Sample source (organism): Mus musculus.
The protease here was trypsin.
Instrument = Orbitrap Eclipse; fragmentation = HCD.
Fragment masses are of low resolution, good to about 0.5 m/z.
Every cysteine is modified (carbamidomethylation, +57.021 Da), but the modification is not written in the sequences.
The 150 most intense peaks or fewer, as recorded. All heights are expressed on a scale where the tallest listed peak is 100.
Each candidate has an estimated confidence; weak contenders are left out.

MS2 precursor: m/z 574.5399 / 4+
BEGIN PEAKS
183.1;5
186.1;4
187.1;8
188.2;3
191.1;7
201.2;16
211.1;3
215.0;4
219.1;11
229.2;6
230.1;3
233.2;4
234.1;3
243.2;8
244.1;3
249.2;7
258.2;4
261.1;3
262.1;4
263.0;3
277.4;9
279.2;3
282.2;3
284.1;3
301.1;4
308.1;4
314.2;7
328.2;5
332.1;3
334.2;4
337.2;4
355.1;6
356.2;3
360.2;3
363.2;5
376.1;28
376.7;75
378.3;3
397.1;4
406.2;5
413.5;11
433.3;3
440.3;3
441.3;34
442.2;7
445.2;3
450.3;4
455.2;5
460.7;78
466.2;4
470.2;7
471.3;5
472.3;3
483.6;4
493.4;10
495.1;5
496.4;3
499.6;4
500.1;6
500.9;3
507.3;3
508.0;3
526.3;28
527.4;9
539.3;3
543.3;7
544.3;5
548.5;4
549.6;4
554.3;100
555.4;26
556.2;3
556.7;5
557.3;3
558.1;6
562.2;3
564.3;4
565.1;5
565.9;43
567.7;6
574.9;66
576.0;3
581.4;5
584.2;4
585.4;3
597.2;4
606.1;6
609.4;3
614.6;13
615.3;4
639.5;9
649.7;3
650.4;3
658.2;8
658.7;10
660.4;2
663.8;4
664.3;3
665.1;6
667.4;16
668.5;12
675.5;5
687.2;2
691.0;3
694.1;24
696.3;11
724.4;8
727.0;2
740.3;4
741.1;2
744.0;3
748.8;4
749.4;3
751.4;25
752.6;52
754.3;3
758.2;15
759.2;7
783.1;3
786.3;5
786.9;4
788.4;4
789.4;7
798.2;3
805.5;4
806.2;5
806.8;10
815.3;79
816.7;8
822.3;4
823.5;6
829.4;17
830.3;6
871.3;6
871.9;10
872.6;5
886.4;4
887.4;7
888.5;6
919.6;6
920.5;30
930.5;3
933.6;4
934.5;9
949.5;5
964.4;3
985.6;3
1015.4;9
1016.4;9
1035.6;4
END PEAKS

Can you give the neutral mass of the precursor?
The expression (m/z − 1.00728) × 4 evaluates to 2294.130 Da.

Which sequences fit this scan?
- RGGGLLIGGQAWNWASQHGSDK (near certain, 99%)

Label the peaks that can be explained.
554.3 is b6+ | 815.3 is y15++ | 441.3 is b5+ | 526.3 is y5-NH3+ or a6+ | 555.4 is b6+ iso1 | 694.1 is y12++ | 829.4 is y8+ | 667.4 is b7+ | 758.2 is y7+ | 658.7 is y11++ | 1015.4 is y9+ | 639.5 is a7+ | 724.4 is b8+ | 442.2 is b5+ iso1 | 543.3 is y5+ | 759.2 is y7+ iso1 | 830.3 is y8+ iso1 | 328.2 is b4+ | 262.1 is y2+